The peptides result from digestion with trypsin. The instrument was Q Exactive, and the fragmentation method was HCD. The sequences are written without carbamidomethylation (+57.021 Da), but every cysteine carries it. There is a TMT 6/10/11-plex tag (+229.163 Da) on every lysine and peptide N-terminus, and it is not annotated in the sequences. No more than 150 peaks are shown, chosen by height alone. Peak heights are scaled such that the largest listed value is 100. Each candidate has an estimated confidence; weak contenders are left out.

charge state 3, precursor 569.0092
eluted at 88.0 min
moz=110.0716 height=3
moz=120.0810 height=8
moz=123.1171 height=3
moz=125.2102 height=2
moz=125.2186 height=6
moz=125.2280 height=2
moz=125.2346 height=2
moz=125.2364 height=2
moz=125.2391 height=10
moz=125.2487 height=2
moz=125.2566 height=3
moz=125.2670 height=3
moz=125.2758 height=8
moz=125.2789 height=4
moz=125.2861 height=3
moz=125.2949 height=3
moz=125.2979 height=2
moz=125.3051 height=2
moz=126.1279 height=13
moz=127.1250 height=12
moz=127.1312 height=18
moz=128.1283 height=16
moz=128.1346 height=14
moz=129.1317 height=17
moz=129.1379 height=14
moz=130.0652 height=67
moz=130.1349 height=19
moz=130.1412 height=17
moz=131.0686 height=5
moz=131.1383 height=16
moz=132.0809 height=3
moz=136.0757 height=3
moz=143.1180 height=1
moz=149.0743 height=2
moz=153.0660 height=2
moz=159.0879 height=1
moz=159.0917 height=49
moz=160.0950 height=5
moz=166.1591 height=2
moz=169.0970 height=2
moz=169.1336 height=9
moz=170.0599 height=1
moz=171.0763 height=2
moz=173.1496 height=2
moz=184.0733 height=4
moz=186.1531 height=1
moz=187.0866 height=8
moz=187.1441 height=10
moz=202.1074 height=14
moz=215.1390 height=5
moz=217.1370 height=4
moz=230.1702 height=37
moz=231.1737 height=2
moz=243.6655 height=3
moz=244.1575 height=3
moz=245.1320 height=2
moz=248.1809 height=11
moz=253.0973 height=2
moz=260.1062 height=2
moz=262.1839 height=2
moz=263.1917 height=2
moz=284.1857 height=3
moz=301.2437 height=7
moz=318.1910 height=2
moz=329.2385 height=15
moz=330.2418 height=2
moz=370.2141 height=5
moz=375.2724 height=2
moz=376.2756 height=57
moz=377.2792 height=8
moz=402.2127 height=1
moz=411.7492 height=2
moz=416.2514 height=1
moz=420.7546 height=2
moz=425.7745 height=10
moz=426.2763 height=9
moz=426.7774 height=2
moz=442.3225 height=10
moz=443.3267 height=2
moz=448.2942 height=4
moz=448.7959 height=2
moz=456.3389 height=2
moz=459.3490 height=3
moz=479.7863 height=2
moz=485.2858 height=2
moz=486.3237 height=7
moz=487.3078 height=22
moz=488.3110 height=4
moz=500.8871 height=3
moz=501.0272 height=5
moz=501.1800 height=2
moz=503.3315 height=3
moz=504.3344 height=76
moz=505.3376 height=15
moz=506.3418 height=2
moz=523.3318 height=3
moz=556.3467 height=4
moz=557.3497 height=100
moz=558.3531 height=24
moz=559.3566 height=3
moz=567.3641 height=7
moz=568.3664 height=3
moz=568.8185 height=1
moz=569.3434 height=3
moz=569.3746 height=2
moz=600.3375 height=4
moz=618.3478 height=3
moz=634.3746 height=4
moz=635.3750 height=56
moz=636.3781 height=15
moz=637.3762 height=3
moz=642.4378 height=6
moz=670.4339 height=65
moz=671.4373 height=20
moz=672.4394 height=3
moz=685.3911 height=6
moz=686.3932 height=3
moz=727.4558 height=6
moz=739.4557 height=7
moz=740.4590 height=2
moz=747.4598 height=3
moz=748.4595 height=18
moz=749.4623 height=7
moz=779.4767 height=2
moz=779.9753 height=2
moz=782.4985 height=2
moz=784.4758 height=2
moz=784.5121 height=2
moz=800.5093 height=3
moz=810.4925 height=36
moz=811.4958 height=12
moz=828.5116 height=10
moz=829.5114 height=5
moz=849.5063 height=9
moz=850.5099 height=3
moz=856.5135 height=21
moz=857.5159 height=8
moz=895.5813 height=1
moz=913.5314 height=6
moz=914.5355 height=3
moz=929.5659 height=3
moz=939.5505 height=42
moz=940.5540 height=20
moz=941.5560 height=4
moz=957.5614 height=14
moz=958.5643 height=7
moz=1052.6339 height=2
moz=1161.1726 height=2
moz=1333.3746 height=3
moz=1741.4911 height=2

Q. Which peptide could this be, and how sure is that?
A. VLDLWTLMQK
ID confidence: 99%

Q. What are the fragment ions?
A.
mz,ion
126.1279,reporter
127.1250,reporter
127.1312,reporter
128.1283,reporter
128.1346,reporter
129.1317,reporter
129.1379,reporter
130.1349,reporter
130.1412,reporter
131.1383,reporter
159.0917,W immonium
160.0950,W immonium M+1
187.1441,internal TL-CO
215.1390,internal TL
217.1370,internal LM-CO
230.1702,intact tag
231.1737,intact tag M+1
244.1575,y2-NH3 2+
245.1320,internal LM
260.1062,internal MQ
301.2437,a1
318.1910,y3 2+
329.2385,b1
330.2418,b1 M+1
376.2756,y1
377.2792,y1 M+1
416.2514,y5-H2O 2+
442.3225,b2
443.3267,b2 M+1
486.3237,y2-H2O
487.3078,y2-NH3
488.3110,y2-NH3 M+1
504.3344,y2
505.3376,y2 M+1
506.3418,y2 M+2
557.3497,b3
558.3531,b3 M+1
559.3566,b3 M+2
618.3478,y3-NH3
635.3750,y3
636.3781,y3 M+1
637.3762,y3 M+2
642.4378,a4
670.4339,b4
671.4373,b4 M+1
672.4394,b4 M+2
748.4595,y4
749.4623,y4 M+1
849.5063,y5
850.5099,y5 M+1
856.5135,b5
857.5159,b5 M+1
929.5659,a6
939.5505,b6-H2O
940.5540,b6-H2O M+1
941.5560,b6-H2O M+2
957.5614,b6
958.5643,b6 M+1
1052.6339,b7-H2O

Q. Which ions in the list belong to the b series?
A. b1, b2, b3, b4, b5 and b6.

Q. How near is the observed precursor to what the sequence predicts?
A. We calculate m/z 569.0089, so the error is +0.5 ppm.